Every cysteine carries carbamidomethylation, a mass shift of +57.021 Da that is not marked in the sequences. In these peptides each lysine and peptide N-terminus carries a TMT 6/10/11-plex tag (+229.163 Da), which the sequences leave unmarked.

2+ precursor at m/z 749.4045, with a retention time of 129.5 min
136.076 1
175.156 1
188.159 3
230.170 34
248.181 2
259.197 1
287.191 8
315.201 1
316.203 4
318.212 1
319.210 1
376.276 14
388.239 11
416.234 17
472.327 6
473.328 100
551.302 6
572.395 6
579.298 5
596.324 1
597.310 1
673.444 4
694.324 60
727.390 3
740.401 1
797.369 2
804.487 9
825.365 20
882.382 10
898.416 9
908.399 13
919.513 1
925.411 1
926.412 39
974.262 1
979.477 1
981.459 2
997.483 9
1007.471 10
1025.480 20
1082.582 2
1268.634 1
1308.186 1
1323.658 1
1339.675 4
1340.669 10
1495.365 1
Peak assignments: 376.276 y1 | 473.328 y2 | 572.395 y3 | 673.444 y4 | 804.487 y5 | 919.513 y6 | 1082.582 y7 | 287.191 b1 | 416.234 b2 | 579.298 b3 | 694.324 b4 | 825.365 b5 | 926.412 b6 | 1025.480 b7 | 597.310 y8-H2O(2+) | 908.399 b6-H2O | 1007.471 b7-H2O | 259.197 a1 | 388.239 a2 | 551.302 a3 | 797.369 a5 | 898.416 a6 | 997.483 a7 | 740.401 parent-H2O(2+) | 136.076 imm(Y) | 230.170 whole tag
Suggested sequence: GEYDMTVPK
Confidence: confident
Modified residues: only the fixed ones
Error: -0.4 ppm
Intensity explained: 87%
Backbone bonds with an ion: 8 of 8
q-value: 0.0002
Measured neutral mass: 1496.794 Da
Stretches of unproven order: none

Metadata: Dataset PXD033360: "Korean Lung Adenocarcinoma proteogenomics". Sample source (organism): Homo sapiens. Experimental condition: material: lung tissue; clinical group: never-smoker lung adenocarcinoma without EGFR or ALK alteration; extract: tryptic peptides, high-pH reversed-phase fraction, global proteome; fraction: 9. Proteins were cut into peptides with trypsin. The mass spectrometer used was Q Exactive, with HCD as the fragmentation method.